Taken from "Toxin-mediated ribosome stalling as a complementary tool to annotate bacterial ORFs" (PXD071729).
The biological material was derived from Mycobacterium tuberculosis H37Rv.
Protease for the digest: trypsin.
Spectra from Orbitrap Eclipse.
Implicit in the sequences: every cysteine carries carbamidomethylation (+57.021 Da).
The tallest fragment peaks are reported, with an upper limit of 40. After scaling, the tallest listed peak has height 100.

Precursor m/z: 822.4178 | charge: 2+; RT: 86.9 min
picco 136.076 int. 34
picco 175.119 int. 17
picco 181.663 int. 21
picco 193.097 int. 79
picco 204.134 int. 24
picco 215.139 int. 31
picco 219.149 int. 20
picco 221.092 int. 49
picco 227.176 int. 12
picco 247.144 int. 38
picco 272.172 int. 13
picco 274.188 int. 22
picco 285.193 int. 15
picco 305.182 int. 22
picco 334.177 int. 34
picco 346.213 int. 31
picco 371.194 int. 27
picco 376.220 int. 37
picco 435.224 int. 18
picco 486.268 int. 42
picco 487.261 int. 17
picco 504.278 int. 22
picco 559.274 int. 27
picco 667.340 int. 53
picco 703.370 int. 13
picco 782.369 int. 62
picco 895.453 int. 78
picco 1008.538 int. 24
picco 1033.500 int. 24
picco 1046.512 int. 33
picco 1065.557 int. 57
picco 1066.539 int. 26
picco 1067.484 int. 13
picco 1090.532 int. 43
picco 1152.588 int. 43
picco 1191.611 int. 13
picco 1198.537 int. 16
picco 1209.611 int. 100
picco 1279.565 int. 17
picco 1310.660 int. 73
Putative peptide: GYLTGSGLLDYQATGK (prob. 99%)
Modifications: none | Formula: C73H114N18O25 | Calculated mass: 1642.8203 Da | Error: +0.5 ppm | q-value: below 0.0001 | Protein: Phosphoribosylaminoimidazole-succinocarboxamide synthase (purC, P9WHN1) | Precursor neutral mass: 1642.821 Da | Order not fixed by the main ion series: G1-Y2, G15-K16
Marked peaks: immonium Y at 136.076, a2 at 193.097, y2 at 204.134, LT internal at 215.139, b2 at 221.092, LL internal at 227.176, y3 at 305.182, b3 at 334.177, y4 at 376.220, b4 at 435.224, y5-H2O at 486.268, y5 at 504.278, y6 at 667.340, y14-H2O++ at 703.370, y7 at 782.369, y8 at 895.453, y9 at 1008.538, y10 at 1065.557, y11 at 1152.588, y12-H2O at 1191.611, y12 at 1209.611, y13 at 1310.660